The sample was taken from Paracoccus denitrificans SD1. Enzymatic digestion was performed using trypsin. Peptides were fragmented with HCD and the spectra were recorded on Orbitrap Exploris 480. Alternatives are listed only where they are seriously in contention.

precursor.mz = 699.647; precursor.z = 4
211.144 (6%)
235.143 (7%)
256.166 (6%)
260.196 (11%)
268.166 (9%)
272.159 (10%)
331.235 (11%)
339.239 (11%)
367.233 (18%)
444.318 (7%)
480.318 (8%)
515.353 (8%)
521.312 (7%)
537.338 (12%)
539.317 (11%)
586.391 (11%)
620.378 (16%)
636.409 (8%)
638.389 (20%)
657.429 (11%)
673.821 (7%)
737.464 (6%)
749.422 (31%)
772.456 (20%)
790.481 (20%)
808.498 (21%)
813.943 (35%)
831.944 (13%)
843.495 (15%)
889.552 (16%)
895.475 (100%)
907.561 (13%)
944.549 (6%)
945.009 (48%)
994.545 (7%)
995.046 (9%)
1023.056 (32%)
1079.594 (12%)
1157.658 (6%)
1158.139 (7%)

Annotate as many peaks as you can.
260.20 (y2), 331.24 (y3), 444.32 (y4), 515.35 (y5), 586.39 (y6), 657.43 (y7), 772.46 (y8), 843.50 (y9), 944.55 (y10), 1157.66 (y12), 749.42 (y15²⁺), 813.94 (y16²⁺), 895.48 (y17²⁺), 945.01 (y18²⁺), 994.55 (y19²⁺), 1023.06 (y20²⁺), 1079.59 (y21²⁺), 272.16 (b3), 539.32 (b6), 638.39 (b7), 808.50 (b9), 907.56 (b10), 521.31 (b6-H2O), 620.38 (b7-H2O), 790.48 (b9-H2O), 889.55 (b10-H2O), 211.14 (PL internal), 256.17 (GVV internal), 268.17 (PLG internal), 367.23 (PLGV internal), 480.32 (PLGVI internal), 537.34 (PLGVIG internal), 995.05 (y19²⁺ 13C)

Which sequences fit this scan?
VATPLGVIGVVYESRPNVTADAAALALK
Confidence in the match: high, 99%

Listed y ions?
y2, y3, y4, y5, y6, y7, y8, y9, y10, y12, y15, y16, y17, y18, y19, y20 and y21.

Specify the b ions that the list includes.
b3, b6, b7, b9 and b10.

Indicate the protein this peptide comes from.
Gamma-glutamyl phosphate reductase (proA, A1BAM3), residues 119 to 146.

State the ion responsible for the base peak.
m/z 895.475 is y17²⁺: the last 17 residues (YESRPNVTADAAALALK), charge 2+.